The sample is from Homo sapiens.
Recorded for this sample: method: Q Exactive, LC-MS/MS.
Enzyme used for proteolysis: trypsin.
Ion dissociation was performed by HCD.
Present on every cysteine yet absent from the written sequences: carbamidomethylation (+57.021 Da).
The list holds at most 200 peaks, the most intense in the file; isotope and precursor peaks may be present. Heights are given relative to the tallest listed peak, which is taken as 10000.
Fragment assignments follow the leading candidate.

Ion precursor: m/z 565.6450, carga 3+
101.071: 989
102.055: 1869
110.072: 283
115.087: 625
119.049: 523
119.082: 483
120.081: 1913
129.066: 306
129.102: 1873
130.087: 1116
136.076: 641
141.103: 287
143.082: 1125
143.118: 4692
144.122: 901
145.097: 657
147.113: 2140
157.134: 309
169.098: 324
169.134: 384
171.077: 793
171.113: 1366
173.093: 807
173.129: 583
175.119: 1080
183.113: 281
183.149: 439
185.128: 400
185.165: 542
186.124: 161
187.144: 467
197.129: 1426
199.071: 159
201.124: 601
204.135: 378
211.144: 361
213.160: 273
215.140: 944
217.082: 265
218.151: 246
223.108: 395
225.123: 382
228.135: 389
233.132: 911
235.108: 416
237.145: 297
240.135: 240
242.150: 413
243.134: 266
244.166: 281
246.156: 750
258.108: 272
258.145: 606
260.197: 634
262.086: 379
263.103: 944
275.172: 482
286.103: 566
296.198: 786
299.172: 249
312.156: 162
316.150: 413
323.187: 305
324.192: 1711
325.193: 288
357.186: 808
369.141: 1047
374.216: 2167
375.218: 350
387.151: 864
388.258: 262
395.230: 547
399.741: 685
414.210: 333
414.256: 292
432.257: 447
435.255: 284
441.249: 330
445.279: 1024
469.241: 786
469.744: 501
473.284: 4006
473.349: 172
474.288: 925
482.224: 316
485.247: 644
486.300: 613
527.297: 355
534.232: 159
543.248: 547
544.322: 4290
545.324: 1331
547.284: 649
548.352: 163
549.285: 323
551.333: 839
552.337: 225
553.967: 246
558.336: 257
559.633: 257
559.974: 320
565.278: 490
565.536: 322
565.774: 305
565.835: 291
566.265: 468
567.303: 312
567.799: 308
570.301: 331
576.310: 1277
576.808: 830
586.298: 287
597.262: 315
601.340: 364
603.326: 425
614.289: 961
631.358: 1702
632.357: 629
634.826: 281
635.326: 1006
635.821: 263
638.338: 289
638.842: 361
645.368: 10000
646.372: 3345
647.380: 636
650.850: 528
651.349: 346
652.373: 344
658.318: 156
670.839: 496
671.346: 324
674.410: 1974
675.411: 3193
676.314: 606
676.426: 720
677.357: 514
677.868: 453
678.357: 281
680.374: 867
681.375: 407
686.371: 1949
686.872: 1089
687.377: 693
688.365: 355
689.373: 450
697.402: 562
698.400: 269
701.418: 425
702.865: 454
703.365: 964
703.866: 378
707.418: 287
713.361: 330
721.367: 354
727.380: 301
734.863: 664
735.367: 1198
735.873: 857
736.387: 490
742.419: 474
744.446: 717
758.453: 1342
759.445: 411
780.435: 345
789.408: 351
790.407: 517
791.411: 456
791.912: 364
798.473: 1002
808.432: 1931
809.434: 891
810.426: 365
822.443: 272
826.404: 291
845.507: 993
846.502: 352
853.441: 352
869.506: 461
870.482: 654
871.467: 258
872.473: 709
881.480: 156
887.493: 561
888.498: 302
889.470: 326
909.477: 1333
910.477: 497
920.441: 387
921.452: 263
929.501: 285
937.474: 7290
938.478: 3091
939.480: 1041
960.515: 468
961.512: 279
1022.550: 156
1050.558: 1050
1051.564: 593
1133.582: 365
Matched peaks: [(175.119, "y1+ +R"), (246.156, "y2+ +A"), (374.216, "y3+ +Q"), (473.284, "y4+ +V"), (237.145, "y4++"), (544.322, "y5+ +A"), (645.368, "y6+ +T"), (323.187, "y6++"), (758.453, "y7+ +I"), (887.493, "y8+ +E"), (650.850, "y11++ +REQ"), (686.371, "y12++ +A"), (225.123, "b2+ +[Gln->pyro-Glu]-QL"), (324.192, "b3+ +V"), (395.230, "b4+ +A"), (551.333, "b5+ +R"), (680.374, "b6+ +E"), (808.432, "b7+ +Q"), (937.474, "b8+ +E"), (469.241, "b8++"), (1050.558, "b9+ +I"), (576.310, "b10++ +T"), (357.186, "y3-NH3+"), (527.297, "y5-NH3+"), (920.441, "b8-NH3+"), (567.303, "b10-H2O++"), (197.129, "a2+"), (296.198, "a3+"), (780.435, "a7+"), (909.477, "a8+"), (559.974, "precursor-NH3+++"), (143.118, "int. VA-CO"), (145.097, "int. TA-CO"), (171.113, "int. VA"), (173.093, "int. TA"), (185.165, "int. LV-CO"), (187.144, "int. IT-CO"), (213.160, "int. LV"), (215.140, "int. IT"), (228.135, "int. VQ"), (243.134, "int. EI"), (258.108, "int. EQ"), (299.172, "int. AVQ"), (369.141, "int. EQE-H2O"), (387.151, "int. EQE"), (414.210, "int. REQ"), (485.247, "int. AREQ"), (101.071, "imm(Q)"), (102.055, "imm(E)"), (144.122, "int. VA-CO isotope"), (325.193, "b3+ isotope"), (375.218, "y3+ isotope"), (469.744, "b8++ isotope"), (474.288, "y4+ isotope"), (545.324, "y5+ isotope"), (552.337, "b5+ isotope"), (567.799, "b10-H2O++ isotope"), (576.808, "b10++ isotope"), (646.372, "y6+ isotope"), (647.380, "y6+ 2nd isotope"), (651.349, "y11++ isotope"), (681.375, "b6+ isotope"), (686.872, "y12++ isotope"), (687.377, "y12++ 2nd isotope"), (809.434, "b7+ isotope"), (888.498, "y8+ isotope"), (910.477, "a8+ isotope"), (921.452, "b8-NH3+ isotope"), (938.478, "b8+ isotope"), (939.480, "b8+ 2nd isotope"), (1051.564, "b9+ isotope")]
Candidates, best first:
1) [Gln->pyro-Glu]-QLVAREQEITAVQAR	99%
Precursor error: +1.2 ppm; Backbone bonds with an ion: 13 of 14; Protein match: Ribosome-binding protein 1 (RRBP1, Q9P2E9); Location: 747-761; Species: Homo sapiens; Measured neutral mass: 1693.913 Da; Order not shown by the fragments: Q1-L2